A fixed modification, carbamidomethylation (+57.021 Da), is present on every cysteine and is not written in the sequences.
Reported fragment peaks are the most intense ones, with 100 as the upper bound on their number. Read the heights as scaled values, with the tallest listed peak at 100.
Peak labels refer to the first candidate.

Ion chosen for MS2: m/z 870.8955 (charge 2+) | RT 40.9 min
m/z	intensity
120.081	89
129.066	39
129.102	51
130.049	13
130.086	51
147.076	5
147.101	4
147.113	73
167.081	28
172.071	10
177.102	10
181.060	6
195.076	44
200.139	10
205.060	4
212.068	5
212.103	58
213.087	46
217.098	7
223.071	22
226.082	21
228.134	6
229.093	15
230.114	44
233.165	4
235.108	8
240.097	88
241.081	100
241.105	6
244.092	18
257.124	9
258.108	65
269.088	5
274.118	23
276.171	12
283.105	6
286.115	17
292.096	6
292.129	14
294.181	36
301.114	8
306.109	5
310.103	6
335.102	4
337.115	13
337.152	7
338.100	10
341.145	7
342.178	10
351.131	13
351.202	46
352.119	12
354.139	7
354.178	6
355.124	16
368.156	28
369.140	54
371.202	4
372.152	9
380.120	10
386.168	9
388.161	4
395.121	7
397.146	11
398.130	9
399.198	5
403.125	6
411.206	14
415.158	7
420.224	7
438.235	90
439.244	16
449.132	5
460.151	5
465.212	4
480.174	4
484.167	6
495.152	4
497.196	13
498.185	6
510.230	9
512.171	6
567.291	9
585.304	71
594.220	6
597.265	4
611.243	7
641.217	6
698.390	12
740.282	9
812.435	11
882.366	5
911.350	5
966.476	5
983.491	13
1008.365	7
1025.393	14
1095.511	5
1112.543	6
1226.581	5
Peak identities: 147.113 y1; 294.181 y2; 351.202 y3; 438.235 y4; 585.304 y5; 698.390 y6; 812.435 y7; 983.491 y9; 1112.543 y10; 1226.581 y11; 258.108 b2; 386.168 b3; 129.102 y1-H2O; 130.086 y1-NH3; 276.171 y2-H2O; 420.224 y4-H2O; 567.291 y5-H2O; 966.476 y9-NH3; 1095.511 y10-NH3; 240.097 b2-H2O; 241.081 b2-NH3; 368.156 b3-H2O; 369.140 b3-NH3; 497.196 b4-H2O; 498.185 b4-NH3; 611.243 b5-H2O; 740.282 b6-H2O; 911.350 b8-H2O; 1025.393 b9-H2O; 230.114 a2; 172.071 GN internal; 200.139 NI-CO internal; 217.098 FS-H2O internal; 226.082 EN-H2O internal; 228.134 NI internal; 229.093 NN internal; 235.108 FS internal; 244.092 EN internal; 274.118 FSG-H2O internal; 283.105 NEG-H2O internal; 286.115 GNN internal; 292.129 FSG internal; 301.114 NEG internal; 342.178 NNI internal; 354.139 QEN-H2O internal; 372.152 QEN internal; 399.198 GNNI internal; 415.158 NEGN internal; 120.081 imm. F
Best candidate: QEQENEGNNIFSGFK (99%)
Mods: none
Intensity explained: 69%
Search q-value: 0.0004
Neutral mass: 1739.776 Da

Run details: Digested with trypsin. The fragmentation method was HCD.